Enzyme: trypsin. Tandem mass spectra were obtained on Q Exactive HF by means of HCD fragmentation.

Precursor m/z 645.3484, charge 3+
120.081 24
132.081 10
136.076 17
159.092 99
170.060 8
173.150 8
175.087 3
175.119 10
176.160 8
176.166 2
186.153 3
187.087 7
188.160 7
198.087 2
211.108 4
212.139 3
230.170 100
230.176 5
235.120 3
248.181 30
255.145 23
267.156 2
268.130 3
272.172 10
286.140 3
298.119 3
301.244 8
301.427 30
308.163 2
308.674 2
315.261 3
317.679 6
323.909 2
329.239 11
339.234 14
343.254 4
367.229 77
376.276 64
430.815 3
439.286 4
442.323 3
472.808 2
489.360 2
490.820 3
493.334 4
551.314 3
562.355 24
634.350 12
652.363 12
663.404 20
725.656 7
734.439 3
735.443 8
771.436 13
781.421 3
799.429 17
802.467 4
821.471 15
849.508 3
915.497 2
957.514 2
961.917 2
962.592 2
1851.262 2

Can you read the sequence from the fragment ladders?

The precursor ion at m/z 645.3484 carries charge 3+, so its neutral mass is 1933.023 Da.

From a start of water plus a proton (19.018), the y ions read from the C-terminal end:
y1 376.276: +357.258 = K(+229.16)
y2 562.355: +186.079 = W
y3 663.404: +101.049 = T
y4 734.439: +71.035 = A
y5 821.471: +87.032 = S
Spacing between the final y ion and MH+: 1112.56 = residues not identified by this step

b ladder (N-terminus first), start = proton (1.007):
b1 367.229: +366.222 = H with the terminal +229.16
b3 551.314: +184.085 = a mass that would fit P + S
b4 652.363: +101.049 = T
b5 799.429: +147.066 = F

From b 799.429, y 821.471 and the neutral mass: 314.14 = a mass that would fit Q + W

So far the sequence reads (tmt)-H<184.085>TF<314.14>SATWK(tmt), with masses in place of the unread parts.

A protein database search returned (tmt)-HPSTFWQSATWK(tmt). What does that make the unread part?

184.085 = PS (calculated 184.085)
314.14 = WQ (calculated 314.138)
Calculated mass 1933.025 Da; observed 1933.023 Da.

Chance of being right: 99%
Peak assignments:
376.276 → y1
562.355 → y2
663.404 → y3
734.439 → y4
821.471 → y5
367.229 → b1
551.314 → b3
652.363 → b4
799.429 → b5
267.156 → b3-H2O++
634.350 → b4-H2O
317.679 → b4-H2O++
781.421 → b5-H2O
339.234 → a1
771.436 → a5
268.130 → internal PST-H2O
286.140 → internal PST
120.081 → imm. F
159.092 → imm. W
230.170 → tag ion